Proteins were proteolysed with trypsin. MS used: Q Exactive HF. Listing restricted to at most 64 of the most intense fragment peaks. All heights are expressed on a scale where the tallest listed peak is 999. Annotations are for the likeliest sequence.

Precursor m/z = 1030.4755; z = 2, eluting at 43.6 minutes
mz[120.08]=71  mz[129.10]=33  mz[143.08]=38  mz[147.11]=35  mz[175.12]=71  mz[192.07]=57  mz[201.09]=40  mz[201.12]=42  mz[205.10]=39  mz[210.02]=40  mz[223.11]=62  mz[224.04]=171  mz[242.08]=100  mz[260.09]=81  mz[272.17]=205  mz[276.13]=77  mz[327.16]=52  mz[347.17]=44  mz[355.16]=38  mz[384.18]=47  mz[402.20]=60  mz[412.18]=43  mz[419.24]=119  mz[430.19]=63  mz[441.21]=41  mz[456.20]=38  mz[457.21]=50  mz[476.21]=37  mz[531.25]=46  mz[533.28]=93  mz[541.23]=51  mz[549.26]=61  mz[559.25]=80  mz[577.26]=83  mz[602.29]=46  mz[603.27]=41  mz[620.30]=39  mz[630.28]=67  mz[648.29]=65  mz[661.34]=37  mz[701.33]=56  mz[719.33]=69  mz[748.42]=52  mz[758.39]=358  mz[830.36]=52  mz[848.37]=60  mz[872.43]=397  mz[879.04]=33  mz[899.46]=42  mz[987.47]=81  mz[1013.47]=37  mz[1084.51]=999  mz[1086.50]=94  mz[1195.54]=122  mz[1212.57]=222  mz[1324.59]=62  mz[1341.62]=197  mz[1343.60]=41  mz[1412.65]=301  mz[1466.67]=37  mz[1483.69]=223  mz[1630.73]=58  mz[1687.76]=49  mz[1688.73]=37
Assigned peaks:
mz,ion
120.08,immonium F
143.08,int(AA)
175.12,y_1
201.09,int(AE)
201.12,int(SL)
205.10,int(GF)
242.08,b_3-H2O
260.09,b_3
272.17,y_2
276.13,int(GFA)
347.17,int(GFAA)
355.16,b_4-H2O
402.20,a_5
412.18,b_5-H2O
419.24,y_3
430.19,b_5
533.28,y_4
549.26,a_6
559.25,b_6-H2O
577.26,b_6
620.30,a_7
630.28,b_7-H2O
648.29,b_7
661.34,y_5
701.33,b_8-H2O
719.33,b_8
758.39,y_6
830.36,b_9-H2O
848.37,b_9
872.43,y_7
987.47,y_8
1084.51,y_9
1195.54,y_10-NH3
1212.57,y_10
1324.59,y_11-NH3
1341.62,y_11
1412.65,y_12
1466.67,y_13-NH3
1483.69,y_13
1687.76,y_15
Top candidate: N(+0.98)GSLGFAAEQPDNPQNFPR
Match confidence: secure
Elemental formula: C89H130N26O31 | Calculated mass: 2058.9395 Da | Cleavages seen: 16 of 18 | Residues whose order the peaks leave open: N1-S3